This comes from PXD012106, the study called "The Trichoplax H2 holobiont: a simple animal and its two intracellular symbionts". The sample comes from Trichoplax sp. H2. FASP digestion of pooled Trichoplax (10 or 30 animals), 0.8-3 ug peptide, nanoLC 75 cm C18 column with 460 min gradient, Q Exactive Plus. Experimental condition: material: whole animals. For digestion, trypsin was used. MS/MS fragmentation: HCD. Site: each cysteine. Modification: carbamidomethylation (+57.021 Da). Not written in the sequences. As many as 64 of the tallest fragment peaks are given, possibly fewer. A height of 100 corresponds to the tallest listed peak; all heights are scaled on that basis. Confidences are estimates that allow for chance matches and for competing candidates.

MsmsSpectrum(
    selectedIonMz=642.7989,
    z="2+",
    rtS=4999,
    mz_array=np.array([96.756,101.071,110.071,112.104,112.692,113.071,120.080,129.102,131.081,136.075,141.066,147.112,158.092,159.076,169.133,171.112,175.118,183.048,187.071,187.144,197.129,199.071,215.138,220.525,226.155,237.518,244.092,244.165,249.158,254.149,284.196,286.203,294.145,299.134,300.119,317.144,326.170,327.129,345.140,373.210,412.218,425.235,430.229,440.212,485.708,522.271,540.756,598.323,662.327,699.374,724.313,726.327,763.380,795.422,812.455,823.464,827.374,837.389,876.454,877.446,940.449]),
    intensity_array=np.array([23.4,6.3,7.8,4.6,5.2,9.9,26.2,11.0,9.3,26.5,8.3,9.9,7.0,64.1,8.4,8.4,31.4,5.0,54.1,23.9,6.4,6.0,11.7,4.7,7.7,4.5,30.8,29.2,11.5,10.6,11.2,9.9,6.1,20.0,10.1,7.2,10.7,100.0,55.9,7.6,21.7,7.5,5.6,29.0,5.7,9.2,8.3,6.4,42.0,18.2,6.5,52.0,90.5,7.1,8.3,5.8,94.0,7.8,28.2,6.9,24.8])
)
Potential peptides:
  DAGTITGM(ox)TVM(ox)R (almost certain)
Modifications: oxidation on M8 and oxidation on M11 | Mass error: -1.3 ppm | Share of listed intensity explained: 64% | Backbone bonds with an ion: 7 of 11 | Source protein: Endoplasmic reticulum chaperone BIP (TRIADDRAFT_63625, B3RNC0) | Position in protein: 187-198 | Neutral mass: 1283.583 Da | Residues whose order the peaks leave open: D1-A2, G7-M8, T9-M11
Peak identities: y1-NH3 158.09; a2 159.08; y1 175.12; b2 187.07; int TI-CO 187.14; int TI-H2O 197.13; int TI 215.14; b3 244.09; a4 317.14; b4-H2O 327.13; b4 345.14; int GTIT 373.21; b5-H2O 440.21; y4 522.27; y6-CH4SO 662.33; y6 726.33; y7-CH4SO 763.38; y7 827.37; y8-CH4SO 876.45; y8 940.45